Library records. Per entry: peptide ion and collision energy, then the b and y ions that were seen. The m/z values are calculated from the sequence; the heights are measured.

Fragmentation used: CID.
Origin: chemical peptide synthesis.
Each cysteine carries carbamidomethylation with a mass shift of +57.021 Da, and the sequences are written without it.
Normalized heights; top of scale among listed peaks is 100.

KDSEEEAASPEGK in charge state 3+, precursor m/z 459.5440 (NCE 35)
204.134 7 y2
215.618 13 y4++
244.129 5 b2
259.134 14 y5++
295.127 13 b5++
330.172 15 y7++
331.161 2 b3
333.177 2 y3
359.648 28 b6++
394.693 4 y8++
395.167 75 b7++
430.230 100 y4
460.204 2 b4
474.201 37 b9++
517.262 74 y5
567.251 12 y11++
587.249 7 b11++
588.299 59 y6
589.246 39 b5
615.760 9 b12++
624.765 2 y12++
659.336 16 y7
718.289 49 b6
788.378 1 y8
789.326 21 b7
860.363 7 b8
947.395 1 b9

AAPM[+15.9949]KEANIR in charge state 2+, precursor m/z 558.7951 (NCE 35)
473.283 3 y4
487.758 100 y8++
523.277 3 y9++
602.326 3 y5
730.421 4 y6
974.509 2 y8

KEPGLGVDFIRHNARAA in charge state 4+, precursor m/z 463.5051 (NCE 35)
258.145 2 b2
291.666 3 b6++
341.200 5 b7++
352.533 17 y9+++
388.230 2 y4
390.876 42 y10+++
398.220 9 y7++
412.219 9 b4
423.899 9 y11+++
442.906 38 y12+++
450.582 2 b12+++
454.762 39 y8++
472.248 1 b9++
480.600 2 y13+++
488.597 2 b13+++
499.608 1 y14+++
502.273 2 y5
525.303 13 b5
528.790 31 b10++
531.958 77 y15+++
574.973 7 y16+++
582.325 37 b6
585.810 100 y10++
587.988 5 b16+++
606.840 1 b11++
635.344 12 y11++
639.332 4 y6
663.855 31 y12++
675.370 2 b12++
681.393 6 b7
720.397 2 y13++
748.908 2 y14++
796.420 4 b8
797.434 2 y15++

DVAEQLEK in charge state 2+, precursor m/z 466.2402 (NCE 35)
147.113 2 y1
215.103 31 b2
276.155 3 y2
286.140 5 b3
359.193 3 y6++
389.239 2 y3
408.727 1 y7++
415.182 3 b4
517.298 5 y4
646.341 14 y5
656.325 3 b6
717.378 100 y6
785.368 6 b7

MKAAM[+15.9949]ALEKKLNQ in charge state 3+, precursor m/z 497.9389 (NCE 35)
147.076 2 y1
260.143 7 b2
261.119 2 y2
331.180 2 b3
367.190 2 b7++
431.712 1 b8++
436.764 1 y7++
472.282 2 y8++
545.800 3 y9++
549.252 3 b5
559.807 2 b10++
581.318 9 y10++
616.837 100 y11++
620.289 3 b6
630.393 4 y5
673.370 14 b12++
680.884 23 y12++
733.374 1 b7
759.436 3 y6